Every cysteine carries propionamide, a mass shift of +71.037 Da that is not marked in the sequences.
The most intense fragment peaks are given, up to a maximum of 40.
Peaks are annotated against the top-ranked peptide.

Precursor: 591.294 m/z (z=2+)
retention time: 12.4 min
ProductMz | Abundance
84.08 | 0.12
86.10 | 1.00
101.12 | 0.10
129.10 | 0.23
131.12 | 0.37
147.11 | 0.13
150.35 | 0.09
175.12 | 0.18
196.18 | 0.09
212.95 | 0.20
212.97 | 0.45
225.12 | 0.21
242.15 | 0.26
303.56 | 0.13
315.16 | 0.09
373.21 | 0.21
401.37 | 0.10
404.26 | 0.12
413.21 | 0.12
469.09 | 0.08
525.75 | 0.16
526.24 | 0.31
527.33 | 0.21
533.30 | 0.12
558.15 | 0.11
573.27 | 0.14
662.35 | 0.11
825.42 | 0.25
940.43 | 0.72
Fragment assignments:
immonium K-17	84.08
immonium L/I	86.10
y1	175.12
b2-17	225.12
b2	242.15
y3	404.26
y6(2+)	413.21
y8-18(2+)	525.75
y8-17(2+)	526.24
y4	533.30
y5	662.35
y6	825.42
y7	940.43
Possible sequences: {"LQDYEEKTR": "99%"}
Modified residues: none; Calculated monoisotopic mass: 1180.5724 Da; Intensity explained: 57%; Bond coverage: 6 of 8; Species: Bos taurus; Neutral mass: 1180.573 Da; Order taken from the database: L1-Q2, K7-T8

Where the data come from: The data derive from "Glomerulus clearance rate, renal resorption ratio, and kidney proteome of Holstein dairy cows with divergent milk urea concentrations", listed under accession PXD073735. This sample is of Bos taurus origin. Conditions of this sample: strain: German Holstein; material: kidney cortex and medulla; medium: total mixed ration, 15% crude protein. The enzyme used for digestion was trypsin. Instrument = Q Exactive HF.